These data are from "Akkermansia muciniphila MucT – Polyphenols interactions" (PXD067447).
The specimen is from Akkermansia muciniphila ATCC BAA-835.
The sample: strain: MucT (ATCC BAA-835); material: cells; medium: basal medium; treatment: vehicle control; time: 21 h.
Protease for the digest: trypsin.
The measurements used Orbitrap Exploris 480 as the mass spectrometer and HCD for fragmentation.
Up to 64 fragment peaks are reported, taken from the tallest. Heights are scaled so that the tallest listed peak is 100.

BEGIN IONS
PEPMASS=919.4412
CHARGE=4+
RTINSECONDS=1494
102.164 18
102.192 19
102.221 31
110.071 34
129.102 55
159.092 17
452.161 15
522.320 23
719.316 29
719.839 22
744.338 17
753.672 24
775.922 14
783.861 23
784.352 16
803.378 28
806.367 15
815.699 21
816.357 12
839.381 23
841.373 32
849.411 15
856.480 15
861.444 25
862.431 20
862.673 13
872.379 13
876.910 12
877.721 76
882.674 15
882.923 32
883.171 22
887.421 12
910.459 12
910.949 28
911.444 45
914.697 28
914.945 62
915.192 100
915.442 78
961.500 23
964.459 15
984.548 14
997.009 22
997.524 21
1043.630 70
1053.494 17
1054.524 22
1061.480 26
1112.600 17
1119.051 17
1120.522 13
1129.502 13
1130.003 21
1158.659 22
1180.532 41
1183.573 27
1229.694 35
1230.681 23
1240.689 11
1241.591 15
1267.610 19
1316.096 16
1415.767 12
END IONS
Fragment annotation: [(1267.610, "y12"), (1053.494, "y19^2"), (849.411, "y23^3"), (1129.502, "b10"), (803.378, "b21^3"), (915.442, "y16-NH3^2"), (110.071, "H immonium"), (159.092, "W immonium")]
Peptide: RMPQTGEEAESPQKGDSWQHKGDTVTLFMNGGR (60%); or another sequence or form (40%)
Neutral mass: 3673.736 Da